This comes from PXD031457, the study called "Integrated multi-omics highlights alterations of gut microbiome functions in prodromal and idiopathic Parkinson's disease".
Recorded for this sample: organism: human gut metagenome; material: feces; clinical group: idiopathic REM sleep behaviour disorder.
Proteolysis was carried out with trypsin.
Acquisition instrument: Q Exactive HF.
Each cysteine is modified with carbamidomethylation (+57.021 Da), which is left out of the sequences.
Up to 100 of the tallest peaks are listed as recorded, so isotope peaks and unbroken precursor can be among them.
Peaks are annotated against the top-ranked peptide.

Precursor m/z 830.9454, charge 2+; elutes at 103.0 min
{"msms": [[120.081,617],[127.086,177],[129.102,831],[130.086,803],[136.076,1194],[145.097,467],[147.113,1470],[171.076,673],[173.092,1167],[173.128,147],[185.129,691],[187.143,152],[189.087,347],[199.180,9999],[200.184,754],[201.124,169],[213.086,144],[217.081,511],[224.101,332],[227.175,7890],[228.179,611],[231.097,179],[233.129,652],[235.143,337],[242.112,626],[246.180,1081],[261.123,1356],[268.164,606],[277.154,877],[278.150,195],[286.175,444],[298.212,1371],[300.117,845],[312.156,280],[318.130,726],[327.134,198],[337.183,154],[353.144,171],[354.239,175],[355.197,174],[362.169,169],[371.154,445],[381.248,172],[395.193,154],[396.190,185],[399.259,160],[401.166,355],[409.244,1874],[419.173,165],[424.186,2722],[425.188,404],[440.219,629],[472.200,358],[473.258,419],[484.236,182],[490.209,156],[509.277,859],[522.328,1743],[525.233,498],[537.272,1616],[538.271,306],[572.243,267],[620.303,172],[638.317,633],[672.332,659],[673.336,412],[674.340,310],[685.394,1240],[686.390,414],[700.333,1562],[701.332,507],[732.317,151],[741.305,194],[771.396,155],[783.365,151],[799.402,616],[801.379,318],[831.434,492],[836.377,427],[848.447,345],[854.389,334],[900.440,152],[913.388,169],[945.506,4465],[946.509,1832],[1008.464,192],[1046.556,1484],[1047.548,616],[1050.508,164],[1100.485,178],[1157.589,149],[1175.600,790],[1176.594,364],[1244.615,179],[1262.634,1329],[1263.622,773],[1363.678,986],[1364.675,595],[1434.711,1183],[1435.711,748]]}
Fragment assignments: [(147.113, "y1"), (246.180, "y2"), (409.244, "y3"), (522.328, "y4"), (685.394, "y5"), (848.447, "y6"), (945.506, "y7"), (473.258, "y7^2"), (1046.556, "y8"), (1175.600, "y9"), (1262.634, "y10"), (1363.678, "y11"), (1434.711, "y12"), (227.175, "b2"), (298.212, "b3"), (399.259, "b4"), (129.102, "y1-H2O"), (130.086, "y1-NH3"), (1157.589, "y9-H2O"), (1244.615, "y10-H2O"), (381.248, "b4-H2O"), (199.180, "a2"), (145.097, "internal AT-CO"), (171.076, "internal TS-H2O"), (173.092, "internal AT"), (185.129, "internal LA"), (189.087, "internal TS"), (213.086, "internal ET-H2O"), (217.081, "internal SE"), (231.097, "internal ET"), (233.129, "internal PY-CO"), (261.123, "internal PY"), (268.164, "internal LAT-H2O"), (277.154, "internal YL"), (286.175, "internal LAT"), (300.117, "internal TSE-H2O"), (318.130, "internal TSE"), (327.134, "internal YY"), (362.169, "internal TPY"), (419.173, "internal TSET"), (424.186, "internal PYY"), (440.219, "internal YYL"), (525.233, "internal TPYY"), (537.272, "internal PYYL"), (700.333, "internal PYYLY"), (799.402, "internal PYYLYV"), (136.076, "Imm-Y"), (200.184, "a2+i"), (228.179, "b2+i"), (425.188, "internal PYY+i"), (538.271, "internal PYYL+i"), (701.332, "internal PYYLY+i"), (946.509, "y7+i"), (1176.594, "y9+i"), (1364.675, "y11+i"), (1435.711, "y12+i")]
Candidate: LLATSETPYYLYVK [99%]
Chemical formula: C80H121N15O23; Theoretical neutral mass: 1659.8760 Da; Matched intensity: 83%; Backbone bonds with an ion: 12 of 13; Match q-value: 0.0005; Precursor neutral mass: 1659.876 Da